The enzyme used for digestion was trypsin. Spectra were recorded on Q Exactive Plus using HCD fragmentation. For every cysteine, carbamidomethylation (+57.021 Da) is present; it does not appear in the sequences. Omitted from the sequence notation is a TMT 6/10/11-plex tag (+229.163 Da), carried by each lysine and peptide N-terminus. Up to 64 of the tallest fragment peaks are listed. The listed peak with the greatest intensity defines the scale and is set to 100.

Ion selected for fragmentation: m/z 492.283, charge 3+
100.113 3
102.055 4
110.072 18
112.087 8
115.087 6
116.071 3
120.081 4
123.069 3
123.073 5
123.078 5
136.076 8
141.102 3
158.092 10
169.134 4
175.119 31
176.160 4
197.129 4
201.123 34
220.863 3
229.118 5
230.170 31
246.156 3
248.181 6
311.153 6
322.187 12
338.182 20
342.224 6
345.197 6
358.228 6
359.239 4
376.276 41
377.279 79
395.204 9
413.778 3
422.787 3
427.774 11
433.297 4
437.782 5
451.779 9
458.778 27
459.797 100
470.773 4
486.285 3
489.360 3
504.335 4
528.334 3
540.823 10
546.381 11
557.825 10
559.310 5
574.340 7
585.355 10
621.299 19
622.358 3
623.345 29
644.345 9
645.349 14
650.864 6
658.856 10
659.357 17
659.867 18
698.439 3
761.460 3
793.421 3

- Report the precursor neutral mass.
  It comes to 1473.827 Da, via (m/z − 1.00728) × 3.

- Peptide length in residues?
  11 residues long.

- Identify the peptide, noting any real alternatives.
  QLGGLRPEYGR (99%)

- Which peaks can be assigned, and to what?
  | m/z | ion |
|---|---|
| 102.055 | immonium E |
| 112.087 | immonium R-NH3 |
| 136.076 | immonium Y |
| 158.092 | y1-NH3 |
| 175.119 | y1 |
| 230.170 | tag ion |
| 311.153 | y5++ |
| 358.228 | b1 |
| 395.204 | y3 |
| 427.774 | b6++ |
| 528.334 | b3 |
| 540.823 | b8++ |
| 559.310 | y10++ |
| 585.355 | b4 |
| 621.299 | y5 |
| 622.358 | b9++ |
| 650.864 | b10++ |
| 698.439 | b5 |

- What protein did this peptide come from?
  Glycosyltransferase (E8L03_13085, A0ABX6NGR1), residues 179 to 189 (not unique: other genes encoding it, 1).